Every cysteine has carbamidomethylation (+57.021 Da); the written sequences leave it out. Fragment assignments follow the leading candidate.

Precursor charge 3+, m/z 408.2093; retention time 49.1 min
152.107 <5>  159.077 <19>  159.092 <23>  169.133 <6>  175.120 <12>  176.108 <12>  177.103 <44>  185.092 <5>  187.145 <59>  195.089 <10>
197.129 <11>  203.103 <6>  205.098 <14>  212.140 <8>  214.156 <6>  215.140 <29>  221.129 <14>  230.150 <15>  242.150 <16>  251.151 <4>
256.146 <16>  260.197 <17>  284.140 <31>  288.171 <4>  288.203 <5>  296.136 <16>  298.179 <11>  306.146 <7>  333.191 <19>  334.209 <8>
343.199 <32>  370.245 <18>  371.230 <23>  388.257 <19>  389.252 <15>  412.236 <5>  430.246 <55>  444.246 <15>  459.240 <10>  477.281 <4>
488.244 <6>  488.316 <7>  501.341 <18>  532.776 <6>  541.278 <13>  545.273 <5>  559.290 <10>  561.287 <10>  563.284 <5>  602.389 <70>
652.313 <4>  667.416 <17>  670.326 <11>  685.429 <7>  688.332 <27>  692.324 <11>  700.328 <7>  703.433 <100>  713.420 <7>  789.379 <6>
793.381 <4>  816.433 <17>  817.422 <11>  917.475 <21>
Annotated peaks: 333.191 is y2 +WK; 430.246 is y3 +P; 559.290 is y4 +E; 688.332 is y5 +E; 816.433 is y6 +K; 917.475 is y7 +T; 459.240 is y7^2; 532.776 is y8^2 +F; 561.287 is y9^2 +G; 159.077 is b2 +TG; 306.146 is b3 +F; 793.381 is b7; 412.236 is y3-H2O; 541.278 is y4-H2O; 670.326 is y5-H2O; 159.092 is W immonium
ID: TGFTKEEPWK (confidence 99%)
Chemical formula: C57H83N13O17 | Cleavages seen: 8 of 9 | From protein: Nitrite oxidoreductase beta subunit (nxrB, U6BKS5) | Residues: 144-153 | Neutral mass: 1221.606 Da | Residues the ladder does not order: W9-K10

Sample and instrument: Sample species: Nitrospira marina Nb-295. Sample details: strain: Nb-295; material: cells. Digestion of the proteins employed trypsin. MS instrument: Q Exactive.